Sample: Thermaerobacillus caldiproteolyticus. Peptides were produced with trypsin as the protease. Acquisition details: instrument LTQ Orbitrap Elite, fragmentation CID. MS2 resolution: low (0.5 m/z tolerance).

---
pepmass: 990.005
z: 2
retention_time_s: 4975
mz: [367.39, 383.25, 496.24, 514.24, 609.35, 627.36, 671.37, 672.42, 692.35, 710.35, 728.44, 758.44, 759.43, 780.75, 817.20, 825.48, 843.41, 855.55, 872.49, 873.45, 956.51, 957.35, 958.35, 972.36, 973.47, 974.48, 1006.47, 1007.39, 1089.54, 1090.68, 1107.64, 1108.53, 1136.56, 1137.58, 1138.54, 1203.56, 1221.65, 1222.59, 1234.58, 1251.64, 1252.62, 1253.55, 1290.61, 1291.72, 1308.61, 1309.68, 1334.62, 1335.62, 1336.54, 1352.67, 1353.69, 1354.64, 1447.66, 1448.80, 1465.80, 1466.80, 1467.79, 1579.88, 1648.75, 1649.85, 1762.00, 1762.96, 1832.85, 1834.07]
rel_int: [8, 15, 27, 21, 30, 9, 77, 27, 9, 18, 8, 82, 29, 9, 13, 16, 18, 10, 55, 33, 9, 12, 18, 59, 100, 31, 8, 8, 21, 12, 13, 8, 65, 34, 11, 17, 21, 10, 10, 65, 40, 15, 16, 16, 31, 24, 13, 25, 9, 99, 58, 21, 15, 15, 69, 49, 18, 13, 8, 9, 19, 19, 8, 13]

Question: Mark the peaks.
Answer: 383.25 (b4-H2O) | 496.24 (b5-H2O) | 514.24 (b5) | 609.35 (b6-H2O) | 627.36 (b6) | 671.37 (y6) | 672.42 (y6 M+1) | 710.35 (b7-H2O) | 728.44 (b7) | 758.44 (y7) | 759.43 (y7 M+1) | 825.48 (b8-H2O) | 843.41 (b8) | 872.49 (y8) | 873.45 (y8 M+1) | 956.51 (y9-NH3) | 973.47 (y9) | 974.48 (y9 M+1) | 1006.47 (b9) | 1089.54 (b10-H2O) | 1090.68 (b10-H2O M+1) | 1107.64 (b10) | 1108.53 (b10 M+1) | 1136.56 (y10) | 1137.58 (y10 M+1) | 1203.56 (b11-H2O) | 1221.65 (b11) | 1222.59 (b11 M+1) | 1234.58 (y11-NH3) | 1251.64 (y11) | 1252.62 (y11 M+1) | 1290.61 (b12-H2O) | 1291.72 (b12-NH3) | 1308.61 (b12) | 1309.68 (b12 M+1) | 1334.62 (y12-H2O) | 1335.62 (y12-NH3) | 1336.54 (y12-NH3 M+1) | 1352.67 (y12) | 1353.69 (y12 M+1) | 1448.80 (y13-NH3) | 1465.80 (y13) | 1466.80 (y13 M+1) | 1648.75 (b15) | 1649.85 (y15) | 1762.00 (b16) | 1762.96 (b16 M+1) | 1832.85 (b17)

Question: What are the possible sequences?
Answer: ETVAILTDYTNSPNEIAK
How sure: 99%